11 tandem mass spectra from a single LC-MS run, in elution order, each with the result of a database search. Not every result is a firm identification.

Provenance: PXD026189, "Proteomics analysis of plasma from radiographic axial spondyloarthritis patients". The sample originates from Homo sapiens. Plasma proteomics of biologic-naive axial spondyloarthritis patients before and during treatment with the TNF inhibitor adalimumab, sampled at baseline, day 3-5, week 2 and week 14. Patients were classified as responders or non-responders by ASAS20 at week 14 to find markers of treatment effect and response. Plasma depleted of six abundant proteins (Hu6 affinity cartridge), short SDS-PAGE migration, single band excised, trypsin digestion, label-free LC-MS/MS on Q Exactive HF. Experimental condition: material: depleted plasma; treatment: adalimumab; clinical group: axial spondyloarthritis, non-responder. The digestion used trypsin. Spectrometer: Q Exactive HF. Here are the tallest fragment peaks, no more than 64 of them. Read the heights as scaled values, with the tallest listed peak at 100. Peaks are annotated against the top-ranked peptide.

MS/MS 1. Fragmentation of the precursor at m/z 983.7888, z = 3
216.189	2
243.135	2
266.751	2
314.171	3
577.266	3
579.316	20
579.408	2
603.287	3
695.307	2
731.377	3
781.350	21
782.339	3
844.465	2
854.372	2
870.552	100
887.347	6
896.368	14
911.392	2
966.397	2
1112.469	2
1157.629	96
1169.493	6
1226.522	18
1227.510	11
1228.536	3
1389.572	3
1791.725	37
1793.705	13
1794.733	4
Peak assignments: -
Putative peptide: none found
Precursor neutral mass: 2948.345 Da

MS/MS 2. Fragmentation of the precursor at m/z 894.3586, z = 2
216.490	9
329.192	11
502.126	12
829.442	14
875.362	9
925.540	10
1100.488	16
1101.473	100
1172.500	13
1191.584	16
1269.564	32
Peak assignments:
329.19 → y3+ +PGR
875.36 → y9+
1101.47 → y11+ +PQ(+0.98)
1172.50 → y12+ +A
1269.56 → y13+ +P
502.13 → b4-NH3+
Putative peptide: EC(+57.02)DNPAPQ(+0.98)NGGASC(+57.02)PGR (toss-up); or EC(+57.02)DNPAPQN(+0.98)GGASC(+57.02)PGR (long shot)
Source protein: Complement component C8 alpha chain (C8A, P07357) | Protein positions: 561-577 | Taxon: Homo sapiens | Precursor neutral mass: 1786.703 Da

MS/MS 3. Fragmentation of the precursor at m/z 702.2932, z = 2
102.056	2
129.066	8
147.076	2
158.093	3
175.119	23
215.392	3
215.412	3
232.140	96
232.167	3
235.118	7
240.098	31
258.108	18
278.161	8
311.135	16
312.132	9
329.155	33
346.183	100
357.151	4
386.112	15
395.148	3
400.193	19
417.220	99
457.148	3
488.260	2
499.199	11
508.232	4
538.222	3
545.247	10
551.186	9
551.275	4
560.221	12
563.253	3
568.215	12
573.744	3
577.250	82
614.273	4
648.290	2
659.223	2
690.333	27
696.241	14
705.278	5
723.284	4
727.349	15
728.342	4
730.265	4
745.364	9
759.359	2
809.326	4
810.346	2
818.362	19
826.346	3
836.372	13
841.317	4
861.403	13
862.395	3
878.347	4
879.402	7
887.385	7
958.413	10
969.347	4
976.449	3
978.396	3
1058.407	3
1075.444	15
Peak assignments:
175.12 → y1+ +R
232.14 → y2+ +G
346.18 → y3+ +N
417.22 → y4+ +A
568.22 → y5+ +C(+47.98)
841.32 → y7+ +C(+57.02)I
978.40 → y8+ +H
1075.44 → y9+ +P
538.22 → y9++
573.74 → y10++ +A
258.11 → b2+ +EQ
563.25 → b5+ +APH
723.28 → b6+ +C(+57.02)
836.37 → b7+ +I
1058.41 → b9+ +C(+47.98)A
158.09 → y1-NH3+
329.16 → y3-NH3+
400.19 → y4-NH3+
551.19 → y5-NH3+
240.10 → b2-H2O+
311.14 → b3-H2O+
545.25 → b5-H2O+
705.28 → b6-H2O+
818.36 → b7-H2O+
969.35 → b8-H2O+
102.06 → a1+
235.12 → PH internal
395.15 → PHC(+57.02) internal
508.23 → PHC(+57.02)I internal
659.22 → PHC(+57.02)IC(+47.98) internal
730.27 → PHC(+57.02)IC(+47.98)A internal
Putative peptide: EQAPHC(+57.02)IC(+47.98)ANGR (very likely)
Formula: C53H86N20O21S2 | Calculated monoisotopic mass: 1402.5718 Da | Source protein: Alpha-2-macroglobulin (A2M, P01023) | Protein positions: 842-853 | Taxon: Homo sapiens | Precursor neutral mass: 1402.572 Da

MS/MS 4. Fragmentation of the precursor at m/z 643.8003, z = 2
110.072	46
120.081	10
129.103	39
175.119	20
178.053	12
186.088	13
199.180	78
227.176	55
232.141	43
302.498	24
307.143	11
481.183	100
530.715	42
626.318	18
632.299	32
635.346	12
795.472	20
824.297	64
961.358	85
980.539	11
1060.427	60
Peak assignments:
175.12 → y1+ +R
232.14 → y2+ +G
824.30 → y7+
961.36 → y8+ +H
481.18 → y8++
1060.43 → y9+ +V
530.72 → y9++
227.18 → b2+ +LI
199.18 → a2+
110.07 → Imm-H
Putative peptide: LIVHN(-17.03)GYC(+57.02)DGR (likely)
Precursor neutral mass: 1285.586 Da

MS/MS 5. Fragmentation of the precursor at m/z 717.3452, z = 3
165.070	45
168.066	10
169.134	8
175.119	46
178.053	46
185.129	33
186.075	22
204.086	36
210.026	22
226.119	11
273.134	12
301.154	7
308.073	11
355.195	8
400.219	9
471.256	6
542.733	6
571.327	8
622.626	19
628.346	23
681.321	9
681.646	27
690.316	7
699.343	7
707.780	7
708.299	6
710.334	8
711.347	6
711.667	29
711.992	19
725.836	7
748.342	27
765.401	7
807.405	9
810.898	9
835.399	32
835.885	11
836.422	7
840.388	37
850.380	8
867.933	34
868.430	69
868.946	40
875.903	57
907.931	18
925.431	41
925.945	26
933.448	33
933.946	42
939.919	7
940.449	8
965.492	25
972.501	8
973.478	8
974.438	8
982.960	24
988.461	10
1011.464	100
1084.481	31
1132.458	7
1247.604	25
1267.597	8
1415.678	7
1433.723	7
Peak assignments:
175.12 → y1+ +R
748.34 → y6+
840.39 → y14++
875.90 → y15++ +A
925.43 → y16++ +V
982.96 → y17++ +N(+0.98)
1011.46 → y18++ +G
301.15 → b3+ +KGN(+0.98)
400.22 → b4+ +V
471.26 → b5+ +A
988.46 → b18++
974.44 → y17-NH3++
711.35 → prec-H2O+++
711.67 → prec-NH3+++
Putative peptide: KGN(+0.98)VATEISTERDLGQC(+57.02)DR (very likely)
Formula: C85H144N28O35S | Calculated monoisotopic mass: 2149.0070 Da | Source protein: Apolipoprotein B-100 (APOB, P04114) | Protein positions: 196-214 | Taxon: Homo sapiens | Precursor neutral mass: 2149.014 Da

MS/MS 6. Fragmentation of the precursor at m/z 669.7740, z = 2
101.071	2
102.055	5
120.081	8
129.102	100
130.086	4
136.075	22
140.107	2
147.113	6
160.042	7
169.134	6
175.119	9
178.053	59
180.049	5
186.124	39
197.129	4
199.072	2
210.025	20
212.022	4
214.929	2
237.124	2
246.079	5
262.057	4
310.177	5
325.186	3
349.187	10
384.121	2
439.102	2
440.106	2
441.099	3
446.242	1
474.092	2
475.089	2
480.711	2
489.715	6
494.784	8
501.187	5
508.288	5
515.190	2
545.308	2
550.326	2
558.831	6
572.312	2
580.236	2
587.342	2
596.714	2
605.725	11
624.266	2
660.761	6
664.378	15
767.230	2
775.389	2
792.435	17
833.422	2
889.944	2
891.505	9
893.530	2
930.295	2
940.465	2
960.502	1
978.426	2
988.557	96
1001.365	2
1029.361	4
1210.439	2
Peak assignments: -
Putative peptide: not identified
Precursor neutral mass: 1337.533 Da

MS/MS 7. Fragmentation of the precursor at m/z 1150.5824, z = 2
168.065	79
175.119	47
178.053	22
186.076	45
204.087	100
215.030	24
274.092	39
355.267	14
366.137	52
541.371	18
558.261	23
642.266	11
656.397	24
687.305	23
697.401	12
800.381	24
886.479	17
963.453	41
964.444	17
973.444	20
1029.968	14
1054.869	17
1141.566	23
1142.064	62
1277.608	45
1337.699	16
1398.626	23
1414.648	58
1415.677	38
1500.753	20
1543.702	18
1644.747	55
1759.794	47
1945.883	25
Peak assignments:
175.12 → y1+ +R
558.26 → y5+
687.31 → y6+ +Q(+0.98)
800.38 → y7+ +L
963.45 → y8+ +Y
1277.61 → y11+ +SNI
1414.65 → y12+ +H
1543.70 → y13+ +E
1644.75 → y14+ +T
1759.79 → y15+ +D
1945.88 → y17+ +SV
973.44 → y17++
355.27 → b3+ +KLI
541.37 → b5+ +SV
656.40 → b6+ +D
886.48 → b8+ +TE
1337.70 → b12+
1500.75 → b13+ +Y
964.44 → y17-H2O++
1141.57 → prec-H2O++
1142.06 → prec-NH3++
Putative peptide: KLISVDTEHSNIYLQ(+0.98)NGPDR (very likely)
Formula: C99H158N28O35 | Calculated monoisotopic mass: 2299.1444 Da | Source protein: Ceruloplasmin (CP, P00450) | Protein positions: 43-62 | Taxon: Homo sapiens | Precursor neutral mass: 2299.150 Da

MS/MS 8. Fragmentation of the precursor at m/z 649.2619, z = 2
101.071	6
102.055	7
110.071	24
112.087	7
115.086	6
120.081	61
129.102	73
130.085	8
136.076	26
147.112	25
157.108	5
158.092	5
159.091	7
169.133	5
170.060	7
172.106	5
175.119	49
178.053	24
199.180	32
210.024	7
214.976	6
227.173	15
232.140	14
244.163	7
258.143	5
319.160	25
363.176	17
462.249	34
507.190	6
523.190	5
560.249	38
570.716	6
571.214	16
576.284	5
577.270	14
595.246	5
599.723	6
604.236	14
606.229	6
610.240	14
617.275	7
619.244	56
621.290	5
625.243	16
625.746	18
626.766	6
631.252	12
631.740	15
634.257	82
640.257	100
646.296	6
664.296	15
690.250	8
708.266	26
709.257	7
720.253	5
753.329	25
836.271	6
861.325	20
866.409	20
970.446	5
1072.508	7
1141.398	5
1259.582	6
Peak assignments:
175.12 → y1+ +R
232.14 → y2+ +G
363.18 → y3+ +M
462.25 → y4+ +V
577.27 → y5+ +D
664.30 → y6+ +S
571.21 → y9++ +FYE(+37.95)
599.72 → y10++ +G
836.27 → b7+
157.11 → y1-H2O+
158.09 → y1-NH3+
560.25 → y5-NH3+
646.30 → y6-H2O+
129.10 → a2+
640.26 → prec-H2O++
112.09 → Imm-R-NH3
120.08 → Imm-F
136.08 → Imm-Y
Putative peptide: VGFYESDVMGR, carrying a calcium ion in place of two protons (+37.947 Da) at an undetermined site (very likely)
Source protein: Alpha-2-macroglobulin (A2M, P01023) | Protein positions: 705-715 | Taxon: Homo sapiens | Precursor neutral mass: 1296.509 Da

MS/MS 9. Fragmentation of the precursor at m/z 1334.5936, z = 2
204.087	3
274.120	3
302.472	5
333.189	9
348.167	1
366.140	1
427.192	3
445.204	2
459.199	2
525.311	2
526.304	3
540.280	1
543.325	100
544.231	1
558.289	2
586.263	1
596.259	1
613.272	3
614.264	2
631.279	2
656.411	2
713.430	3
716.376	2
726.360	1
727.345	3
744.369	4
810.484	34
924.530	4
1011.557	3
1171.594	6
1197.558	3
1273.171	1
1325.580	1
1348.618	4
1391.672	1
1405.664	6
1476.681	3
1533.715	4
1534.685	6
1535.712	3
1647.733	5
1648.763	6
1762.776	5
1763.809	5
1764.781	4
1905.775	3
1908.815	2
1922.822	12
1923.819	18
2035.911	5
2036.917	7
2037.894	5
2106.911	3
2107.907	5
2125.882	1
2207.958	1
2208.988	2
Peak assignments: -
Putative peptide: no confident match
Precursor neutral mass: 2667.173 Da

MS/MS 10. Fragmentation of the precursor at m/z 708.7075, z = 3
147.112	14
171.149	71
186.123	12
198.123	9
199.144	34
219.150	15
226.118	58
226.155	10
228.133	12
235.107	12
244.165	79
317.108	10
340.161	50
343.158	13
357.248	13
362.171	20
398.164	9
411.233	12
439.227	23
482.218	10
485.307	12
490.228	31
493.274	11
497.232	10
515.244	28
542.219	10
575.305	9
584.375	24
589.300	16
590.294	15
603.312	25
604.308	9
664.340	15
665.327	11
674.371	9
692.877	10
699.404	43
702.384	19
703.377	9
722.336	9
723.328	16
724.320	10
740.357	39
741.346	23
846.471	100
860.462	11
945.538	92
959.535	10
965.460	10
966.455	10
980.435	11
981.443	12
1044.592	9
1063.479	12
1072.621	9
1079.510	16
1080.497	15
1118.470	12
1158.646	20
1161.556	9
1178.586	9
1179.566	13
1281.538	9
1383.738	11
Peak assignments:
147.11 → y1+ +K
244.17 → y2+ +P
357.25 → y3+ +I
485.31 → y4+ +Q
584.38 → y5+ +V
699.40 → y6+ +D
846.47 → y7+ +F
945.54 → y8+ +V
1158.65 → y10+ +NV
199.14 → b2+ +VV
515.24 → b5+ +NN(+0.98)S
740.36 → b7+ +PQ
965.46 → b9+ +PQ
1079.51 → b10+ +N
1178.59 → b11+ +V
226.16 → y2-H2O+
497.23 → b5-H2O+
723.33 → b7-NH3+
1161.56 → b11-NH3+
171.15 → a2+
198.12 → PQ-CO internal
226.12 → PQ internal
228.13 → VQ internal
317.11 → NN(+0.98)S internal
340.16 → PQN internal
343.16 → DVQ internal
362.17 → VFD internal
439.23 → PQNV internal
490.23 → FDVQ internal
664.34 → PQPQNV internal
966.46 → b9+ iso1
Putative peptide: VVNN(+0.98)SPQPQNVVFDVQIPK picked at isotope +1 (long shot); or VVNN(+0.98)SPQPQ(+0.98)NVVFDVQIPK (long shot); or VVN(+0.98)NSPQPQ(+0.98)NVVFDVQIPK (long shot); or VVNN(+0.98)SPQ(+0.98)PQNVVFDVQIPK (long shot)
Precursor neutral mass: 2123.101 Da (M+1 peak)

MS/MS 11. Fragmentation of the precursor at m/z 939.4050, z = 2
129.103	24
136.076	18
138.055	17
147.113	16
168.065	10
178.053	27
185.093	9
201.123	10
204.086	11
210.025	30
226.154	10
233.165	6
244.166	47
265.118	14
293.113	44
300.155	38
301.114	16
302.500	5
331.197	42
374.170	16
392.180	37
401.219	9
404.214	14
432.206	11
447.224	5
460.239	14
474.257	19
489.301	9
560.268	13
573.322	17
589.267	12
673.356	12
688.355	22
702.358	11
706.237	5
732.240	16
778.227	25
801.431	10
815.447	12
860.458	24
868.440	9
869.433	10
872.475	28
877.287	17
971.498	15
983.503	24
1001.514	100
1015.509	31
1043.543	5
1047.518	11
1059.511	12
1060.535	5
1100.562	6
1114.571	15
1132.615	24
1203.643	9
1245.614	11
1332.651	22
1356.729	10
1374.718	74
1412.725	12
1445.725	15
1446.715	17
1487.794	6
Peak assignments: -
Putative peptide: no reliable match
Precursor neutral mass: 1876.795 Da